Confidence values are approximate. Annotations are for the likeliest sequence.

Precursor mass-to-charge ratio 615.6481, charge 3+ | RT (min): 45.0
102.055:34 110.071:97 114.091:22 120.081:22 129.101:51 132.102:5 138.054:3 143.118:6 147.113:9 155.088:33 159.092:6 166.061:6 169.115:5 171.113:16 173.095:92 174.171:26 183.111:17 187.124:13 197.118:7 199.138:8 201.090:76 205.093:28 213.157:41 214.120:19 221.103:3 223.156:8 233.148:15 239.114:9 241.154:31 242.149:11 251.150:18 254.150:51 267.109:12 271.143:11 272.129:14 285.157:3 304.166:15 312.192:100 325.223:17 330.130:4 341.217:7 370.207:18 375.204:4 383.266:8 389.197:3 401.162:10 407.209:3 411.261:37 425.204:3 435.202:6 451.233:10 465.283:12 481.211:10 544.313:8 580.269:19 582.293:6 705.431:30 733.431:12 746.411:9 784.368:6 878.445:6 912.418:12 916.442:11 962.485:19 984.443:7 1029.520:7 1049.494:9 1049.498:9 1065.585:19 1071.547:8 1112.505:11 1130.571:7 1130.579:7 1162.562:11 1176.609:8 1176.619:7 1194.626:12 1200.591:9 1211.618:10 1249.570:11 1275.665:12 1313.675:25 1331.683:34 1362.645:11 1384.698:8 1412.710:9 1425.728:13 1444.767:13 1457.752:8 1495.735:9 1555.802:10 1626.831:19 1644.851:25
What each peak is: 132.10 is y1, 233.15 is y2, 370.21 is y3, 242.15 is y4++, 733.43 is y6, 1065.59 is y9, 1194.63 is y10, 1331.68 is y11, 1444.77 is y12, 1644.85 is y14, 201.09 is b2, 272.13 is b3, 401.16 is b4, 984.44 is b9, 1112.51 is b10, 1249.57 is b11, 1362.65 is b12, 114.09 is y1-H2O, 465.28 is y4-H2O, 1176.62 is y10-H2O, 1313.68 is y11-H2O, 1555.80 is y13-H2O, 1626.83 is y14-H2O, 878.45 is y15-H2O++, 173.10 is a2, 330.13 is internal EAE, 451.23 is internal AEIH, 102.06 is imm(E), 110.07 is imm(H), 120.08 is imm(F)
Putative peptide: AEAEIHEGFQHLLHTL, probability 99%
PTMs: none
Mass error: +0.4 ppm
Intensity explained: 42%
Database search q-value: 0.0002
Order not fixed by the main ion series: A1-E2, G8-F9

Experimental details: Proteins were subjected to digestion with trypsin.